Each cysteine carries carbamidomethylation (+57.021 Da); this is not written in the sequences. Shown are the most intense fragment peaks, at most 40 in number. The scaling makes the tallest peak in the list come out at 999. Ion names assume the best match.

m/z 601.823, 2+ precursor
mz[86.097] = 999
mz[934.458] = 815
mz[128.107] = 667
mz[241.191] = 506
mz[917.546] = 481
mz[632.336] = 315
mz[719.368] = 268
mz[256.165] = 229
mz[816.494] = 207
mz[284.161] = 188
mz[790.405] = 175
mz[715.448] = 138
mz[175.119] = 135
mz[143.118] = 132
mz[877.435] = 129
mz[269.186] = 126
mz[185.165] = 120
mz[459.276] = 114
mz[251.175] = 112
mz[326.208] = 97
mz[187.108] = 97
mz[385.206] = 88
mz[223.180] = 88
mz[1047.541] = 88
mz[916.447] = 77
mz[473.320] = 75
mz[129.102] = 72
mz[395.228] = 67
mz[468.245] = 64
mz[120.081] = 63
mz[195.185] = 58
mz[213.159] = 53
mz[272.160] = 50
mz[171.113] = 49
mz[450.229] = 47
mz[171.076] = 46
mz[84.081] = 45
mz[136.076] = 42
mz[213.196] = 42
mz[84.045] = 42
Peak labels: y1 (175.119), y6 (632.336), y7 (719.368), y8 (790.405), y9 (877.435), y10 (934.458), y11 (1047.541), b2 (269.186), b3 (326.208), y10-H2O (916.447), b2-H2O (251.175), b4-H2O (395.228), a1 (128.107), a2 (241.191), internal-LG-CO (143.118), internal-LG (171.113), internal-SV (187.108), Imm-L/I (86.097)
Best candidate: (+42.01)-LLGSASPSSSVR
Match probability: 0.70
Next best: other [0.30]
Observed mass: 1201.631 Da

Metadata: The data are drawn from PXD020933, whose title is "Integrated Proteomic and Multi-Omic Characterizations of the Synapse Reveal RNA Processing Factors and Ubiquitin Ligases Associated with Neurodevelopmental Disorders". Species listed for the study: Homo sapiens and Mus musculus. Sample conditions: strain: hiPSC-derived induced neurons; material: induced neurons; time: 3 weeks; extract: postsynaptic density fraction. Peptides were generated by digestion with trypsin. Spectra were recorded on Q Exactive using HCD fragmentation.